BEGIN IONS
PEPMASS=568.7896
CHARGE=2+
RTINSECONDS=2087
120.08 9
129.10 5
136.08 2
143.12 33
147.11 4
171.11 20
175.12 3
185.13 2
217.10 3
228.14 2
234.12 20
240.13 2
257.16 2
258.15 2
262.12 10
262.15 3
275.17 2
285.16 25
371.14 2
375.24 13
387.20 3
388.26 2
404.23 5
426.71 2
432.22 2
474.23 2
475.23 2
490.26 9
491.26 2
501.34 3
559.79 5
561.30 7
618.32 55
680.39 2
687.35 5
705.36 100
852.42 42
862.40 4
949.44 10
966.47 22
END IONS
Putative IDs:
#1 GLNFSGADLSR [0.99]
Modifications: none | Theoretical neutral mass: 1135.5622 Da | Mass error: +2.2 ppm | Backbone bonds with an ion: 9 of 10 | Neutral mass: 1135.565 Da | Stretches of unproven order: G1-L2
Ions assigned: 120.08 is immonium F | 143.12 is a2 | 171.11 is b2 | 175.12 is y1 | 228.14 is int(LN) | 234.12 is int(NF-CO) | 257.16 is a3 | 262.12 is int(NF) | 262.15 is y2 | 285.16 is b3 | 375.24 is y3 | 404.23 is a4 | 426.71 is y8^2 | 432.22 is b4 | 490.26 is y4 | 559.79 is p-H2O^2 | 561.30 is y5 | 618.32 is y6 | 687.35 is y7-H2O | 705.36 is y7 | 852.42 is y8 | 949.44 is y9-NH3 | 966.47 is y9

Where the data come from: Sample from Homo sapiens. MS/MS fragmentation: HCD.